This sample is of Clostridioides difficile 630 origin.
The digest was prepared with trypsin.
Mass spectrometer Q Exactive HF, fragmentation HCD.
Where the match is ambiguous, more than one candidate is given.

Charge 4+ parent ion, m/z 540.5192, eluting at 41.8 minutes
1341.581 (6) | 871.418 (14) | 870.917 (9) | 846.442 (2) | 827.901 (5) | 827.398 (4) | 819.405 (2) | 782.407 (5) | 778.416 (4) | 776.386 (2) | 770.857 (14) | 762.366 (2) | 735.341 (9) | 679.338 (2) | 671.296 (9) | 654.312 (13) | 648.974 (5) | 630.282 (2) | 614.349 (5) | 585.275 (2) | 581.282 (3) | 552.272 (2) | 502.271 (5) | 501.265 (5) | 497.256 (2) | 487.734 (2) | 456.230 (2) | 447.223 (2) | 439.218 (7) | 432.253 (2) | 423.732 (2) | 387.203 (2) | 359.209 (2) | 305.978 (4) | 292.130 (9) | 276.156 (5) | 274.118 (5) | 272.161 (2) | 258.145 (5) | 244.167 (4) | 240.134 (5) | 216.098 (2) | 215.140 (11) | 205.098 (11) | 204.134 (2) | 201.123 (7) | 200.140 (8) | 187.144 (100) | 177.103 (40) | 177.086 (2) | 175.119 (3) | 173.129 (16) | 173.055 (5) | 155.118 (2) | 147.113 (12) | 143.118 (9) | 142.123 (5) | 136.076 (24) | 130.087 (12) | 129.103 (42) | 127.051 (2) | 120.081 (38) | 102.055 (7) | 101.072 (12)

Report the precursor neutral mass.
From (m/z − 1.00728) × 4 we get 2158.048 Da.

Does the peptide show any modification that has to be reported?
Negative.

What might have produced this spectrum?
* TLGFSIAKGDEEEKSQYEK, probability 99%

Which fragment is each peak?
| m/z | ion |
|---|---|
| 101.072 | Q immonium |
| 102.055 | E immonium |
| 120.081 | F immonium |
| 129.103 | y1-H2O |
| 130.087 | y1-NH3 |
| 136.076 | Y immonium |
| 147.113 | y1 |
| 173.055 | internal GD |
| 173.129 | internal SI-CO |
| 177.103 | internal GF-CO |
| 187.144 | a2 |
| 200.140 | internal AK |
| 201.123 | internal SI |
| 205.098 | internal GF |
| 215.140 | b2 |
| 216.098 | internal SQ |
| 244.167 | a3 |
| 258.145 | y2-H2O |
| 272.161 | b3 |
| 276.156 | y2 |
| 292.130 | internal QY |
| 439.218 | y3 |
| 447.223 | y7-H2O++ |
| 456.230 | y7++ |
| 585.275 | y9++ |
| 648.974 | y17+++ |
| 654.312 | y5 |
| 671.296 | y11++ |
| 735.341 | y12++ |
| 770.857 | y13++ |
| 782.407 | y6 |
| 827.398 | y14++ |
| 827.901 | y14++ 13C |
| 870.917 | y15++ |
| 871.418 | y15++ 13C |
| 1341.581 | y11 |

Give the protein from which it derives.
Class III stress response-related ATPase, AAA+ superfamily (clpC, Q18CA9), residues 675 to 693.

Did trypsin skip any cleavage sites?
2 found, after K8 and K14.

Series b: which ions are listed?
b2 and b3.

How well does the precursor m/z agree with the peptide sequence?
Since the calculated m/z is 540.5180, the error works out to +2.2 ppm.